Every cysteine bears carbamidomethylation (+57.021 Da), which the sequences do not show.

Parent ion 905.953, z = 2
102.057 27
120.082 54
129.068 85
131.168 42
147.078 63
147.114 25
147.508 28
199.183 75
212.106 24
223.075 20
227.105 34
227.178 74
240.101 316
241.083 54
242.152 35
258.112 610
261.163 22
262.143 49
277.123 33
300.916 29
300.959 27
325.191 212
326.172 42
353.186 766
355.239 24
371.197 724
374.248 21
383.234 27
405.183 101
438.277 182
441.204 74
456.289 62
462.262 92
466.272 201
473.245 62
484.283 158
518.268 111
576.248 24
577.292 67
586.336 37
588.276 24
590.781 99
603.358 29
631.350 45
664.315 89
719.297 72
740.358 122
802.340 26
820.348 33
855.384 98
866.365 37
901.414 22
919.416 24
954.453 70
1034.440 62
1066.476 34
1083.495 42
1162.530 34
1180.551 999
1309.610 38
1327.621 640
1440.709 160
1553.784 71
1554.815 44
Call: EQLIFPEVDYDTVDK
Match probability: 99%
Bond coverage: 12 of 14; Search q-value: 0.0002; Source protein: Large ribosomal subunit protein uL5 (rplE, A0AAW9KBD3); Species: Carnobacterium maltaromaticum
Peak identities: 102.057 [a1]; 120.082 [F immonium]; 147.114 [y1]; 199.183 [internal LI-CO]; 227.105 [internal PE]; 227.178 [internal LI]; 240.101 [b2-H2O]; 241.083 [b2-NH3]; 242.152 [internal QL]; 258.112 [b2]; 261.163 [internal IF]; 262.143 [y2]; 353.186 [b3-H2O]; 355.239 [internal QLI]; 371.197 [b3]; 374.248 [internal LIF]; 441.204 [internal PEVD]; 456.289 [a4]; 462.262 [y4]; 466.272 [b4-H2O]; 473.245 [internal FPEV]; 484.283 [b4]; 577.292 [y5]; 590.781 [y10++]; 603.358 [a5]; 631.350 [b5]; 664.315 [y11++]; 719.297 [internal PEVDYD]; 740.358 [y6]; 855.384 [y7]; 954.453 [y8]; 1066.476 [y9-NH3]; 1083.495 [y9]; 1162.530 [y10-H2O]; 1180.551 [y10]; 1309.610 [y11-H2O]; 1327.621 [y11]; 1440.709 [y12]; 1553.784 [y13]

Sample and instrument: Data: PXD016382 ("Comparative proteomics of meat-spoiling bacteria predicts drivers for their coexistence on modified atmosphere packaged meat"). enzyme=trypsin. Spectra were acquired by HCD fragmentation; the instrument was Q Exactive HF-X.